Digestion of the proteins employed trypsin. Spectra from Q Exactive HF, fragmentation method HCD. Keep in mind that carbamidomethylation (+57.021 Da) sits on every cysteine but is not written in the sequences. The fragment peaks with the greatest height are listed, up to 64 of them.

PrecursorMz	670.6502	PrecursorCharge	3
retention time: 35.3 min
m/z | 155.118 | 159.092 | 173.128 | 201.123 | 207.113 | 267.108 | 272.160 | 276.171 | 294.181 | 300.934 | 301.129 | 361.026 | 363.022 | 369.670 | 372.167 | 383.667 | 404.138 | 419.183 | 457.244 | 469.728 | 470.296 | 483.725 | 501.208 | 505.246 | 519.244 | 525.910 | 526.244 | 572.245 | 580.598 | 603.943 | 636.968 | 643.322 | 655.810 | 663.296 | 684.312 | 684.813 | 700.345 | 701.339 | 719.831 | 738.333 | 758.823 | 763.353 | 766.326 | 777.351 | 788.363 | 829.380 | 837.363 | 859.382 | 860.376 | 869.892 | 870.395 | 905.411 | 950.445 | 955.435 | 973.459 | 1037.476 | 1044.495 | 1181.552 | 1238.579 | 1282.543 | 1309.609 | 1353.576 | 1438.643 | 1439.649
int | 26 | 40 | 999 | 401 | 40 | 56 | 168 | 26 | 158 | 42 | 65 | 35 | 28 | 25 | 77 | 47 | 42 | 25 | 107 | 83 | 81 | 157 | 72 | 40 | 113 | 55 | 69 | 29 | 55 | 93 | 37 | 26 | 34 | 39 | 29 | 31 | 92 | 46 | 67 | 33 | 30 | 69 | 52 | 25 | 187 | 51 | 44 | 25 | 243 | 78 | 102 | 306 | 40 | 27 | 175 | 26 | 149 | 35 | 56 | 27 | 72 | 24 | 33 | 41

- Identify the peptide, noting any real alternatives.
  TVAYHEAGHAICGWYFK [confident, 99%]

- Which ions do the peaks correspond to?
  159.09 → imm. W
173.13 → a2
201.12 → b2
267.11 → int HE
272.16 → b3
276.17 → y2-H2O
294.18 → y2
301.13 → int YH
372.17 → int AYH
404.14 → int CGW
457.24 → y3
483.73 → b9++
501.21 → int AYHE
519.24 → b10++
603.94 → y15+++
636.97 → y16+++
643.32 → y4
684.31 → b13++
684.81 → b13++ 13C
700.35 → y5
719.83 → y12++
777.35 → b14++
788.36 → y13++
829.38 → b8
860.38 → y6
869.89 → y14++
870.40 → y14++ 13C
905.41 → y15++
973.46 → y7
1037.48 → b10
1044.50 → y8
1181.55 → y9
1238.58 → y10
1309.61 → y11